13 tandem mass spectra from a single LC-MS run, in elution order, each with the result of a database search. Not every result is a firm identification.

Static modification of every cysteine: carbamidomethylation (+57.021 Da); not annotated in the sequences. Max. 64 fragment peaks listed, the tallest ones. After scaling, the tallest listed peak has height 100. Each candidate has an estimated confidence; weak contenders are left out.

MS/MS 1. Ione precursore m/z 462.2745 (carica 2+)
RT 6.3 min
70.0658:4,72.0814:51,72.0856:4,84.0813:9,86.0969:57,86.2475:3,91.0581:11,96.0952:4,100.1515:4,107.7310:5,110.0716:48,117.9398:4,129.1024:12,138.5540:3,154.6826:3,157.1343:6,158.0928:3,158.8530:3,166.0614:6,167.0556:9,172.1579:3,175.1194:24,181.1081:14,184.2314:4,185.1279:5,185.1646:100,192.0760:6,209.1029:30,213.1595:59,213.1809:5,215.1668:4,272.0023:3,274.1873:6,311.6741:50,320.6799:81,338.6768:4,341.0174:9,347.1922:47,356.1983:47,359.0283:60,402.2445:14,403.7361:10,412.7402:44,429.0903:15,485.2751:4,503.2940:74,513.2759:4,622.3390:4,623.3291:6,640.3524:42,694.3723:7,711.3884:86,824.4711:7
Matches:
* VLAHTQVR, confident, 99%
Explained intensity: 81%
From protein: Large ribosomal subunit protein uL3 (ASPBRDRAFT_192519, A0A1L9UXM0)
Residues: 186-193
Taxon: Aspergillus brasiliensis
Ions assigned: immonium V (72.0814) | immonium L/I (86.0969) | immonium H (110.0716) | internal LA-CO (157.1343) | y1-NH3 (158.0928) | y1 (175.1194) | internal AH-CO (181.1081) | internal LA (185.1279) | a2 (185.1646) | internal AH (209.1029) | b2 (213.1595) | y2 (274.1873) | y5-H2O++ (311.6741) | y5++ (320.6799) | y6-H2O++ (347.1922) | y6++ (356.1983) | y3 (402.2445) | y7-H2O++ (403.7361) | y7++ (412.7402) | y4 (503.2940) | y5-H2O (622.3390) | y5-NH3 (623.3291) | y5 (640.3524) | y6 (711.3884) | y7 (824.4711)

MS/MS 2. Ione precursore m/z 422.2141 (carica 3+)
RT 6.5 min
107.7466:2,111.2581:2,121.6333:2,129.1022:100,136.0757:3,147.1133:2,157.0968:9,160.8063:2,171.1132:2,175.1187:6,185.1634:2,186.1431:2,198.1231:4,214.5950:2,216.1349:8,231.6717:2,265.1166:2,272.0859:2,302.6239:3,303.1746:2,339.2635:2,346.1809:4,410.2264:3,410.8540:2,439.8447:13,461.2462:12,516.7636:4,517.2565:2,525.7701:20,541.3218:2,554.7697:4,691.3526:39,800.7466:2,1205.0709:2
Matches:
* GVDSSKPYQGAR, probable, 90%
Explained intensity: 68%
From protein: Protein disulfide-isomerase (ASPBRDRAFT_191653, A0A1L9UUR7)
Residues: 106-117
Taxon: Aspergillus brasiliensis
Ions assigned: a2 (129.1022) | immonium Y (136.0757) | b2 (157.0968) | y1 (175.1187) | internal SK-H2O (198.1231) | internal SK (216.1349) | y3 (303.1746) | y6++ (346.1809) | y7++ (410.2264) | y10++ (554.7697) | y6 (691.3526)

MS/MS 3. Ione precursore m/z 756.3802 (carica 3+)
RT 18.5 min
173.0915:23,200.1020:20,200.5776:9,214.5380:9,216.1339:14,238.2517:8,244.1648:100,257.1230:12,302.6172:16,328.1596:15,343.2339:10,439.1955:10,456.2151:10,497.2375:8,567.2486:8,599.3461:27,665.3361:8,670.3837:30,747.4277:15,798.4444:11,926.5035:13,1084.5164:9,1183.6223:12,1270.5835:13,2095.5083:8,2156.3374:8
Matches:
* TAESKPEAAQAGEAQQAGGAAVPK, probable, 90%
Explained intensity: 74%
From protein: Uncharacterized protein (ASPBRDRAFT_121367, A0A1L9UNT1)
Residues: 495-518
Taxon: Aspergillus brasiliensis
Ions assigned: b2 (173.0915) | internal AQ (200.1020) | internal SK (216.1339) | y2 (244.1648) | internal QQ (257.1230) | internal AQQ (328.1596) | y3 (343.2339) | internal PEAAQ (497.2375) | y7 (599.3461) | y8 (670.3837) | y9 (798.4444) | y10 (926.5035) | b11 (1084.5164) | y13 (1183.6223) | b13 (1270.5835)

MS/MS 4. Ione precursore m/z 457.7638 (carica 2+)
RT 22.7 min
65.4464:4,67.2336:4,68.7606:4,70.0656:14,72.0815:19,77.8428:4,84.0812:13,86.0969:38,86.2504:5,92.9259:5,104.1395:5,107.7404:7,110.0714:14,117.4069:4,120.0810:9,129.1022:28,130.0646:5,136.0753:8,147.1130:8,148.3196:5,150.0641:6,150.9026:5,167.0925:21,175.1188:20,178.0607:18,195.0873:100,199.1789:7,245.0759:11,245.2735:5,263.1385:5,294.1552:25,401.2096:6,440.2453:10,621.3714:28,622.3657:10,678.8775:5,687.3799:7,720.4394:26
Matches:
* GHVYILGR, probable, 90%
Explained intensity: 59%
From protein: Argininosuccinate synthase (ASPBRDRAFT_46323, A0A1L9UBH9)
Residues: 356-363
Taxon: Aspergillus brasiliensis
Ions assigned: immonium V (72.0815) | immonium L/I (86.0969) | immonium H (110.0714) | immonium Y (136.0753) | a2 (167.0925) | y1 (175.1188) | b2 (195.0873) | internal VY (263.1385) | b3 (294.1552) | y5 (621.3714) | y6 (720.4394)

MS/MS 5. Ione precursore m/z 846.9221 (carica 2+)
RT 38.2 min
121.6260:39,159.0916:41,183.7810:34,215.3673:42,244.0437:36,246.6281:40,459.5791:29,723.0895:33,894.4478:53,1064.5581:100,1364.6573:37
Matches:
* AAWNWGLHVTSSAHR, possible, 60%
* anything else, possible, 40%
Ions assigned: immonium W (159.0916) | y8 (894.4478) | y10 (1064.5581) | y12 (1364.6573)

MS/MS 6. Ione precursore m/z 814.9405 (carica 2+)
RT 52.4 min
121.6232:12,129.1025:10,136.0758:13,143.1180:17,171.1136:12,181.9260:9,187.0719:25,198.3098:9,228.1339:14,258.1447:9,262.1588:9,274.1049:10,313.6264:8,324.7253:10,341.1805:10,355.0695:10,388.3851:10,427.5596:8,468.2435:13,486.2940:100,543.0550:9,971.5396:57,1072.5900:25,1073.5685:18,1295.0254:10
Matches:
* GLGESITPSTTVPLEK, probable, 90%
Explained intensity: 64%
From protein: Cytochrome b-c1 complex subunit 2, mitochondrial (ASPBRDRAFT_56991, A0A1L9UC73)
Residues: 186-201
Taxon: Aspergillus brasiliensis
Ions assigned: y1-H2O (129.1025) | a2 (143.1180) | b2 (171.1136) | internal GE (187.0719) | b3 (228.1339) | y2-H2O (258.1447) | internal GES (274.1049) | y4 (486.2940) | y9 (971.5396) | y10 (1072.5900)

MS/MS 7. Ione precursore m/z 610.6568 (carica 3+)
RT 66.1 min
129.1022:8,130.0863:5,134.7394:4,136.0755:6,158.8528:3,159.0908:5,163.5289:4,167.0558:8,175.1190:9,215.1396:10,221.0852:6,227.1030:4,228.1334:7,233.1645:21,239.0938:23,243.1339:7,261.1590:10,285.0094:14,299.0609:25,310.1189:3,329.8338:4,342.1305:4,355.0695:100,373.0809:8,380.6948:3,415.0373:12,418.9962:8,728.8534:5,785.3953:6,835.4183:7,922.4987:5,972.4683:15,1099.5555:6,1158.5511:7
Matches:
* LFIGGLAWHTTDETLR, probable, 90%
Explained intensity: 25%
From protein: RRM domain-containing protein (ASPBRDRAFT_376395, A0A1L9UVN2)
Residues: 4-19
Taxon: Aspergillus brasiliensis
Ions assigned: immonium W (159.0908) | y1 (175.1190) | internal IGG (228.1334) | a2 (233.1645) | b2 (261.1590) | y13++ (728.8534) | y14++ (785.3953) | y7 (835.4183) | y8 (972.4683) | y9 (1158.5511)

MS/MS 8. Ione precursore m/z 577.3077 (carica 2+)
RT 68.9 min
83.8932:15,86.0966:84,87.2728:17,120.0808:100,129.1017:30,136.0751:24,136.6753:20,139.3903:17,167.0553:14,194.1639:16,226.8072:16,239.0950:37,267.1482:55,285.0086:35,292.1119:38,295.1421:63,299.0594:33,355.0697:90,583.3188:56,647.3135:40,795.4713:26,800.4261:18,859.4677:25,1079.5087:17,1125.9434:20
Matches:
* FFIVPDM(+15.99)LR, probable, 90%
Explained intensity: 50%
From protein: Small nuclear ribonucleoprotein Sm D3 (ASPBRDRAFT_43761, A0A1L9UH01)
Residues: 75-83
Taxon: Aspergillus brasiliensis
Ions assigned: immonium L/I (86.0966) | immonium F (120.0808) | a2 (267.1482) | b2 (295.1421) | y5-CH4SO (583.3188) | y5 (647.3135) | y7-CH4SO (795.4713) | y7 (859.4677)

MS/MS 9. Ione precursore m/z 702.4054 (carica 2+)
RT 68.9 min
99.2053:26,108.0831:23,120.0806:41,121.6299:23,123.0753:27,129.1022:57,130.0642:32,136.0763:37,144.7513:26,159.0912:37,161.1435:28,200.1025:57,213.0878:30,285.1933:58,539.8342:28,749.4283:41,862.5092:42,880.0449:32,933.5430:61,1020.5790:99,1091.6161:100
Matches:
* AGAIASAIYQGLIR, probable, 90%
Explained intensity: 48%
From protein: Complex III subunit 9 (ASPBRDRAFT_141423, A0A1L9V1A4)
Residues: 2-15
Taxon: Aspergillus brasiliensis
Ions assigned: immonium Y (136.0763) | b3 (200.1025) | y6 (749.4283) | y7 (862.5092) | y8 (933.5430) | y9 (1020.5790) | y10 (1091.6161)

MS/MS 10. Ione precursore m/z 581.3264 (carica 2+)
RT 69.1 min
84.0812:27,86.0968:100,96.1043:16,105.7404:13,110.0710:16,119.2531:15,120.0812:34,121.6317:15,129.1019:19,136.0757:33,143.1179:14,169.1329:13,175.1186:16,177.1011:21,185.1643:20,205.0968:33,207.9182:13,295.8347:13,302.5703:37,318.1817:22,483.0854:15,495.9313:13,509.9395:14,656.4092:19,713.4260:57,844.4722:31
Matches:
* GFLMGPSLALR, confident, 99%
Explained intensity: 52%
From protein: adenine phosphoribosyltransferase (ASPBRDRAFT_137653, A0A1L9U4L1)
Residues: 102-112
Taxon: Aspergillus brasiliensis
Ions assigned: immonium L/I (86.0968) | immonium F (120.0812) | y1 (175.1186) | a2 (177.1011) | b2 (205.0968) | b3 (318.1817) | y6 (656.4092) | y7 (713.4260) | y8 (844.4722)

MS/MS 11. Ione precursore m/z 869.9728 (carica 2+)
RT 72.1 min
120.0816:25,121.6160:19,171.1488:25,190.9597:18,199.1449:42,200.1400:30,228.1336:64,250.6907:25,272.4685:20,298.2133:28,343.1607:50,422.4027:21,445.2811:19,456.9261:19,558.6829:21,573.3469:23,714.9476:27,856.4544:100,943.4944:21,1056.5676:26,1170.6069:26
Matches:
* NLDLLNSLPADQANLK, probable, 90%
Explained intensity: 52%
From protein: Carbonic anhydrase (ASPBRDRAFT_131418, A0A1L9UD93)
Residues: 195-210
Taxon: Aspergillus brasiliensis
Ions assigned: a2 (200.1400) | b2 (228.1336) | b3 (343.1607) | y4 (445.2811) | y5 (573.3469) | y8 (856.4544) | y10 (1056.5676) | y11 (1170.6069)

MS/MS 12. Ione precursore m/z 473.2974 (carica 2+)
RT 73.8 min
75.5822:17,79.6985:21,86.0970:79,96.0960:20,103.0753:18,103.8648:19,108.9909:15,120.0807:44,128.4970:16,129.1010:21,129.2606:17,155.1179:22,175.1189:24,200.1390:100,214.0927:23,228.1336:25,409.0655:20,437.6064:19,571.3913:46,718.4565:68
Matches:
* NLFAIVLR, probable, 90%
Explained intensity: 61%
From protein: Annexin (ASPBRDRAFT_38696, A0A1L9UX60)
Residues: 280-287
Taxon: Aspergillus brasiliensis
Ions assigned: immonium L/I (86.0970) | immonium F (120.0807) | y1 (175.1189) | a2 (200.1390) | b2 (228.1336) | y5 (571.3913) | y6 (718.4565)

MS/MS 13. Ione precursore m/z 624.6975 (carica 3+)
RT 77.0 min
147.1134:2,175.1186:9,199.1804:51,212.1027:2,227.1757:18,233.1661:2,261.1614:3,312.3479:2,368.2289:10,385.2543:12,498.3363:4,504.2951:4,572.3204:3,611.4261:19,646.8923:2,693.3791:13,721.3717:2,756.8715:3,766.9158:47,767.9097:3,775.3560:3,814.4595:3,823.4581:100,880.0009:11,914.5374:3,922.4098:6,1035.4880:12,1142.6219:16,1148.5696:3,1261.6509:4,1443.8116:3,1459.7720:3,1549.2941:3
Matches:
* LIIFSRPMSTDLLPIR, confident, 99%
Explained intensity: 86%
From protein: Nephrocystin 3-like N-terminal domain-containing protein (ASPBRDRAFT_162737, A0A1L9U5M6)
Residues: 423-438
Taxon: Aspergillus brasiliensis
Ions assigned: y1 (175.1186) | a2 (199.1804) | b2 (227.1757) | internal IF-CO (233.1661) | internal IF (261.1614) | y3-NH3 (368.2289) | y3 (385.2543) | y4 (498.3363) | internal IFSR (504.2951) | y5 (611.4261) | y12++ (693.3791) | y13++ (766.9158) | y14-H2O++ (814.4595) | y14++ (823.4581) | y15++ (880.0009) | y8 (914.5374) | y10 (1142.6219) | b11 (1261.6509)

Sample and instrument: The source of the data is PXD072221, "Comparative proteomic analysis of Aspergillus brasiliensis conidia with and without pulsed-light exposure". Biological source: Aspergillus brasiliensis CBS 101740. Shotgun proteomics compared Aspergillus brasiliensis conidia exposed to a high-fluence pulsed-light treatment (xenon lamp) with untreated conidia, to assess molecular alterations such as oxidative damage. Four biological replicates per condition, label-free. Sample details: strain: CBS 101740; material: conidia; treatment: pulsed light; dose: 1.24 J/cm2. Proteins were cut into peptides with trypsin. Instrument | Q Exactive HF.